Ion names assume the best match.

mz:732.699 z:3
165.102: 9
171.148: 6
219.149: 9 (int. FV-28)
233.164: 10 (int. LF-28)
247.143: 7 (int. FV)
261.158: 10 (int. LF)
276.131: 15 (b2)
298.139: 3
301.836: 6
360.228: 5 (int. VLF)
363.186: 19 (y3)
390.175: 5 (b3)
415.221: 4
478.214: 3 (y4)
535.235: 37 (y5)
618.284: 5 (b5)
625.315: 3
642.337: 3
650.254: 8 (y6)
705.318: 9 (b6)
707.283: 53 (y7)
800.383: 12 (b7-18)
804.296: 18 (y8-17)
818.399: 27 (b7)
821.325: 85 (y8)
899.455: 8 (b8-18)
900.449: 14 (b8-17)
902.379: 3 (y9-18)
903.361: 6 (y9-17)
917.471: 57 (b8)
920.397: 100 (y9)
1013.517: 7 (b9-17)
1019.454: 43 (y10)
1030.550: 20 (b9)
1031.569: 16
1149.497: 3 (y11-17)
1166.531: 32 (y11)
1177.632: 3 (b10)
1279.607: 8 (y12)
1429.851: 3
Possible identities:
1. FQNIDSLVLFVVNGDGDSEK - 99%
Molecular formula: C97H150N24O34 | Theoretical neutral mass: 2195.0746 Da | Intensity explained: 92% | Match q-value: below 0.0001 | Species: Sordaria macrospora | Order not fixed by the main ion series: F1-Q2, I4-D5, S18-K20

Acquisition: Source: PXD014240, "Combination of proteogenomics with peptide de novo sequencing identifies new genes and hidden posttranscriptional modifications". Origin (species): Sordaria macrospora. Sample conditions: strain: R19027 (wild type); genotype: wild type; genome: PRJNA391581; material: mycelium; time: 7 days; medium: BMM liquid medium; method: trypsin digestion, pH 8. Digest: trypsin.